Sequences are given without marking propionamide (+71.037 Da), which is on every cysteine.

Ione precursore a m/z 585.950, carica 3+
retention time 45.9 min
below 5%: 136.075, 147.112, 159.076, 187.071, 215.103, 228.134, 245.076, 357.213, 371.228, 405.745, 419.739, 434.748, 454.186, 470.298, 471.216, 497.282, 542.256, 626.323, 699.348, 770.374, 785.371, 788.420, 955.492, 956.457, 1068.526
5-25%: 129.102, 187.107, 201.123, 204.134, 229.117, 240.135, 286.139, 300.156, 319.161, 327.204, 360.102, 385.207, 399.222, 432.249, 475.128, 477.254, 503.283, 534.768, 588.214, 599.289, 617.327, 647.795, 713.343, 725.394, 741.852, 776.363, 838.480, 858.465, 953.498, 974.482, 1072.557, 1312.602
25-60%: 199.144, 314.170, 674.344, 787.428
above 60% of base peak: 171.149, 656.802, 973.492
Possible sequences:
1. RKPDEVLDDEDIGSAP 0.99
Modifications: none; Chemical formula: C73H118N20O30; Monoisotopic mass: 1754.8323 Da; Bond coverage: 11 of 15; From protein: Basigin (BSG, F6RFP6); Location: 282-297; Protein's organism: Bos taurus; Observed mass: 1754.828 Da; Cleavage: one end was not made by the enzyme; Stretches of unproven order: R1-D4, A15-P16
Ion assignments: 187.107 [y(2) +AP], 497.282 [b(4)], 626.323 [b(5) +E], 725.394 [b(6) +V], 838.480 [b(7) +L], 419.739 [b(7)²⁺], 953.498 [b(8) +D], 477.254 [b(8)²⁺], 1068.526 [b(9) +D], 534.768 [b(9)²⁺], 599.289 [b(10)²⁺ +E], 1312.602 [b(11) +D], 656.802 [b(11)²⁺], 713.343 [b(12)²⁺ +I], 741.852 [b(13)²⁺ +G], 785.371 [b(14)²⁺ +S], 647.795 [b(11)-H2O²⁺], 776.363 [b(14)-H2O²⁺], 286.139 [DIG internal], 360.102 [DDE internal], 475.128 [DDED internal]

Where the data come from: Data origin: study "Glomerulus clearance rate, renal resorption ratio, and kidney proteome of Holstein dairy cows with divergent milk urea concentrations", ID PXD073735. Origin (species): Bos taurus. Conditions of this sample: strain: German Holstein; material: kidney cortex and medulla; medium: total mixed ration, 15% crude protein. The protease used was trypsin. The data come from Q Exactive HF.